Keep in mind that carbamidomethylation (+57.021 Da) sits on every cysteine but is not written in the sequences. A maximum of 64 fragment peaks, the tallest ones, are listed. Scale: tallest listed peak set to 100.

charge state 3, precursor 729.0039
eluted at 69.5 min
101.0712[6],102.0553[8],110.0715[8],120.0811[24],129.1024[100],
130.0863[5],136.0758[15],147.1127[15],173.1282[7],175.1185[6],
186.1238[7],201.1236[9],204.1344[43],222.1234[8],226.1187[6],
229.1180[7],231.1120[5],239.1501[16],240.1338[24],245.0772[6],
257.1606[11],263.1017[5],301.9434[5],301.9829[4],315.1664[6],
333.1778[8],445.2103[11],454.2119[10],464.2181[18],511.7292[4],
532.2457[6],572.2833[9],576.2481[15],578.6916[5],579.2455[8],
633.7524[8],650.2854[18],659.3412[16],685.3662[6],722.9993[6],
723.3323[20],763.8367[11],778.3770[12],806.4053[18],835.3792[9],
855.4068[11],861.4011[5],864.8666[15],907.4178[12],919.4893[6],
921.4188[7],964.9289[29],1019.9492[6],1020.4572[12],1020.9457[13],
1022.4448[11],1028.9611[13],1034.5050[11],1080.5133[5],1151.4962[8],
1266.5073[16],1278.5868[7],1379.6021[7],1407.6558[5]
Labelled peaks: 147.11 (y1 +K), 204.13 (y2 +G), 333.18 (y3 +E), 464.22 (y4 +M), 579.25 (y5 +D), 650.29 (y6 +A), 778.38 (y7 +K), 907.42 (y8 +E), 454.21 (y8++), 1022.44 (y9 +D), 511.73 (y9++), 1151.50 (y10 +E), 576.25 (y10++), 1266.51 (y11 +D), 1379.60 (y12 +L), 763.84 (y13++ +F), 864.87 (y15++ +SD), 921.42 (y16++ +I), 964.93 (y17++ +S), 1028.96 (y18++ +Q), 257.16 (b2 +KQ), 659.34 (b6), 806.41 (b7 +F), 919.49 (b8 +L), 1034.51 (b9 +D), 1278.59 (b11 +ED), 861.40 (b15++), 1019.95 (b18++ +MEG), 129.10 (y1-H2O), 130.09 (y1-NH3), 186.12 (y2-H2O), 315.17 (y3-H2O), 445.21 (y8-H2O++), 239.15 (b2-H2O), 240.13 (b2-NH3), 120.08 (b2-H2O++), 723.00 (parent-H2O+++), 723.33 (parent-NH3+++), 173.13 (int(SI-CO)), 201.12 (int(SI)), 229.12 (int(LD)), 245.08 (int(DE)), 263.10 (int(DF)), 101.07 (immonium Q), 102.06 (immonium E), 1020.46 (b18++ iso1)
Call: KQSISDFLDEDEKADMEGK
Reliability: 0.99
Alternative assignments: n/a
Mods: none
Calculated mass: 2183.9892 Da
Backbone bonds with an ion: 17 of 18
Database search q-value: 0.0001

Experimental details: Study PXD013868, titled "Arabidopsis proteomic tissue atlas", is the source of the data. The analysed material came from Arabidopsis thaliana. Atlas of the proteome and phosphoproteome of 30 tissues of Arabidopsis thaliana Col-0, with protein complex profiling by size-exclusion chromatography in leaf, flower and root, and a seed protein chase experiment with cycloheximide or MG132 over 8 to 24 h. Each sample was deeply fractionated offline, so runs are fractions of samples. Recorded for this sample: strain: Columbia-0; genotype: wild type. Digested with trypsin. Fragmentation was carried out by HCD, with Q Exactive HF as the instrument.